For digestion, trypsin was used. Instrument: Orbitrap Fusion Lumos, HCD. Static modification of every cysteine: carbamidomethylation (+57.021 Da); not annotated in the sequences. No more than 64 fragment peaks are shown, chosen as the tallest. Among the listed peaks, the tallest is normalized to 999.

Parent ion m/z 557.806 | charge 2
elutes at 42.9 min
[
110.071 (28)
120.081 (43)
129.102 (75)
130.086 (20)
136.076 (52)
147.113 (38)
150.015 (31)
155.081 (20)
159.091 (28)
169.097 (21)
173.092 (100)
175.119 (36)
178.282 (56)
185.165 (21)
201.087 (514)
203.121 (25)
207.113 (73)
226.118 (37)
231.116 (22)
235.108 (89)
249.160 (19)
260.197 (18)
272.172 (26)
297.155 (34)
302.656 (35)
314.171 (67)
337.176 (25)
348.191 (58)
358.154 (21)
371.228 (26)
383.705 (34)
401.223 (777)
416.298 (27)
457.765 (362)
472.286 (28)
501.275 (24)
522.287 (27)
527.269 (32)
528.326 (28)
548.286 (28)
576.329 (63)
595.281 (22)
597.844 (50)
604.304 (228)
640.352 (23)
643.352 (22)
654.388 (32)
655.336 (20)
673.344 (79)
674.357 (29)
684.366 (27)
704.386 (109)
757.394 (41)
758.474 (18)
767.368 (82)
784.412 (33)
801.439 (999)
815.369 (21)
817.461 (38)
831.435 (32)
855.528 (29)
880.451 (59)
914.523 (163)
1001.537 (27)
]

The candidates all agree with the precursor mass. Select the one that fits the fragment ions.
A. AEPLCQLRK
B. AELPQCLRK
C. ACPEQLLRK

Candidate B: AELPQCLRK.

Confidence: confident, 99%
Interpreted peaks:
801.439 y6
401.223 y6(2+)
201.087 b2
457.765 y7(2+)
914.523 y7
704.386 y5
173.092 a2
129.102 y1-H2O
314.171 b3
576.329 y4
147.113 y1
226.118 int(PQ)
784.412 y6-NH3
522.287 y8(2+)
416.298 y3
130.086 y1-NH3
655.336 int(PQCLR)